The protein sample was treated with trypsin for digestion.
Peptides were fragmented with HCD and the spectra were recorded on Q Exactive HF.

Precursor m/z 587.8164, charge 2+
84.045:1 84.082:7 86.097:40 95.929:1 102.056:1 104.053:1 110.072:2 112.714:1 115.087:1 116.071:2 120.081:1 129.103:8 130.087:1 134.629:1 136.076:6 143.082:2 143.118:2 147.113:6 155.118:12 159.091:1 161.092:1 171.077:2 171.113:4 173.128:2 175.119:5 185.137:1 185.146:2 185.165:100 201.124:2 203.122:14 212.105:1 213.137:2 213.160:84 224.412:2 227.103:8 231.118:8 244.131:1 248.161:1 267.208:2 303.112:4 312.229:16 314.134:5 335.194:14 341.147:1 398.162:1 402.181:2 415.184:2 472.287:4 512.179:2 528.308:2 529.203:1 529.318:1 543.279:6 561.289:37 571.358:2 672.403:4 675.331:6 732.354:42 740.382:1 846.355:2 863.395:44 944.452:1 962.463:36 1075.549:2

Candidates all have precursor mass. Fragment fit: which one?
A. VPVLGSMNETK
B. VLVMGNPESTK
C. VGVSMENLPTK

VLVMGNPESTK, candidate B.

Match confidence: 0.99
Annotated peaks:
147.113: y1 +K
248.161: y2 +T
335.194: y3 +S
561.289: y5 +PE
675.331: y6 +N
732.354: y7 +G
863.395: y8 +M
962.463: y9 +V
1075.549: y10 +L
213.160: b2 +VL
312.229: b3 +V
129.103: y1-H2O
130.087: y1-NH3
543.279: y5-H2O
944.452: y9-H2O
185.165: a2
203.122: int. VM-CO
212.105: int. NP
227.103: int. PE
231.118: int. VM
303.112: int. MGN
314.134: int. PES
341.147: int. NPE
402.181: int. VMGN
415.184: int. PEST
84.045: immonium E-H2O
84.082: immonium K-NH3
86.097: immonium L/I
102.056: immonium E
104.053: immonium M